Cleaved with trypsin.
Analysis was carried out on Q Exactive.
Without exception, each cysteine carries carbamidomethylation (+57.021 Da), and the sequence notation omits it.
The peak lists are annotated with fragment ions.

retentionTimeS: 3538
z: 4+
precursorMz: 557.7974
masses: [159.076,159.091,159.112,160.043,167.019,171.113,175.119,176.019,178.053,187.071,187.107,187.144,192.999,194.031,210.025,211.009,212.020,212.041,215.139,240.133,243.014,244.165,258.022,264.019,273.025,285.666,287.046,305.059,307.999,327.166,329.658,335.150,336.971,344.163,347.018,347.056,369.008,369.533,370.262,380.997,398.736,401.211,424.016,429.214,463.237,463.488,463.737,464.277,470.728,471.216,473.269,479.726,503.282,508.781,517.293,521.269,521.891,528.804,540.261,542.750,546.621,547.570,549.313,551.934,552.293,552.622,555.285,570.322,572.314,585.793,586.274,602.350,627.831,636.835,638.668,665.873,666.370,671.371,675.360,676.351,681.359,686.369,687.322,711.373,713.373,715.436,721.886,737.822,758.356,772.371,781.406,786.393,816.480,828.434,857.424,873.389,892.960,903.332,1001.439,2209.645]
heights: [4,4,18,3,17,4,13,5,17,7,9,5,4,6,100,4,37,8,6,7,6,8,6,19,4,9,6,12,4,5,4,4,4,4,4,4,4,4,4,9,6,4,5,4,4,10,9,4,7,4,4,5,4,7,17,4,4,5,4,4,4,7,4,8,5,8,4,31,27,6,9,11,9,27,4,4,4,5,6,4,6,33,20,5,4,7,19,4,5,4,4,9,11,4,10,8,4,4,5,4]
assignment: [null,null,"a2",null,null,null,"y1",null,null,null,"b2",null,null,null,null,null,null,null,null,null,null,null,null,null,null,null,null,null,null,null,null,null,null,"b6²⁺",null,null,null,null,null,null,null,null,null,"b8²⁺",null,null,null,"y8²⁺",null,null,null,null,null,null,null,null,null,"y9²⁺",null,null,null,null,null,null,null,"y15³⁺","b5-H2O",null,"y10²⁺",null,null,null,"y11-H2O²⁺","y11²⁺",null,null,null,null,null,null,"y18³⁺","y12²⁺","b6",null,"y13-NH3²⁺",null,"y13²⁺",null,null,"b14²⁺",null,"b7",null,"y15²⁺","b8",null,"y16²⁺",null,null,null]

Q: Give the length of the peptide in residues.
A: 20 residues.

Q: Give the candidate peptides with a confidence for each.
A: SVEKENVAVESEKNLGPSRR (99%)
Further peaks fit a co-eluting peptide: RWDQTADQTPGATPK, charge 3, m/z 557.94; its peaks: y2 244.165, y5 473.269, y6 570.322, y7 671.371, b6 758.356, b8 1001.439